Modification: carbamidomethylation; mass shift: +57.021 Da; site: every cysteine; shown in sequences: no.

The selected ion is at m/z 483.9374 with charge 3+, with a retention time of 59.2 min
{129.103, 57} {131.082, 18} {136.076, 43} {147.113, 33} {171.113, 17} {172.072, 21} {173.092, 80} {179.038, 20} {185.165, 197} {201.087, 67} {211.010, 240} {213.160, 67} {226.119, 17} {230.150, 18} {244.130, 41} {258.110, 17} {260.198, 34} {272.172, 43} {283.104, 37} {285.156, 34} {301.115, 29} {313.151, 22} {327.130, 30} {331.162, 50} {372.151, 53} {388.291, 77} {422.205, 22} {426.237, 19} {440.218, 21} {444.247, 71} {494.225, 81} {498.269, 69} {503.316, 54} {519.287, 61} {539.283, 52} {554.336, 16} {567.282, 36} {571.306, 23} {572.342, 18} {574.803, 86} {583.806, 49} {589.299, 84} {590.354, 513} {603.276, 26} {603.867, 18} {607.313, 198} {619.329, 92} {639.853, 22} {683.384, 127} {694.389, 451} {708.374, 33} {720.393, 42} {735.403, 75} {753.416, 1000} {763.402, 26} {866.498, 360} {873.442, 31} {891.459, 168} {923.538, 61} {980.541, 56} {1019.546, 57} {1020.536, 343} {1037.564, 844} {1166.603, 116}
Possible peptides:
1. LVAEGNLYSDKIK	secure, 99%
Molecular formula: C65H108N16O21 | Intensity explained: 72% | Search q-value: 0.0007 | Protein's organism: Homo sapiens | Precursor neutral mass: 1448.790 Da | Residues whose order the peaks leave open: L1-V2
Marked peaks:
{129.103, 57} [y1-H2O+] {131.082, 18} [none] {136.076, 43} [imm. Y] {147.113, 33} [y1+] {171.113, 17} [int(VA)] {172.072, 21} [int(GN)] {173.092, 80} [int(AE-CO)] {179.038, 20} [none] {185.165, 197} [a2+] {201.087, 67} [int(AE)] {211.010, 240} [none] {213.160, 67} [b2+] {226.119, 17} [none] {230.150, 18} [none] {244.130, 41} [int(DK)] {258.110, 17} [int(AEG)] {260.198, 34} [y2+] {272.172, 43} [none] {283.104, 37} [int(EGN-H2O)] {285.156, 34} [int(GNL)] {301.115, 29} [int(EGN)] {313.151, 22} [int(SDK-H2O)] {327.130, 30} [none] {331.162, 50} [int(SDK)] {372.151, 53} [int(AEGN)] {388.291, 77} [y3+] {422.205, 22} [none] {426.237, 19} [none] {440.218, 21} [none] {444.247, 71} [int(SDKI)] {494.225, 81} [int(YSDK)] {498.269, 69} [none] {503.316, 54} [y4+] {519.287, 61} [y9++] {539.283, 52} [none] {554.336, 16} [none] {567.282, 36} [b6-NH3+] {571.306, 23} [none] {572.342, 18} [y5-H2O+] {574.803, 86} [y10-H2O++] {583.806, 49} [y10++] {589.299, 84} [none] {590.354, 513} [y5+] {603.276, 26} [none] {603.867, 18} [none] {607.313, 198} [none] {619.329, 92} [y11++] {639.853, 22} [none] {683.384, 127} [none] {694.389, 451} [none] {708.374, 33} [none] {720.393, 42} [none] {735.403, 75} [y6-H2O+] {753.416, 1000} [y6+] {763.402, 26} [none] {866.498, 360} [y7+] {873.442, 31} [none] {891.459, 168} [none] {923.538, 61} [none] {980.541, 56} [y8+] {1019.546, 57} [y9-H2O+] {1020.536, 343} [y9-NH3+] {1037.564, 844} [y9+] {1166.603, 116} [y10+]

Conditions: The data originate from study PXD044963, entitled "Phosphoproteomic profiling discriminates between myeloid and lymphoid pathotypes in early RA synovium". This sample is of Homo sapiens origin. The sample: material: synovial tissue biopsy; clinical group: rheumatoid arthritis, myeloid pathotype; treatment: none (treatment-naive); extract: total proteome. The proteins had been digested by trypsin. Recorded on Q Exactive.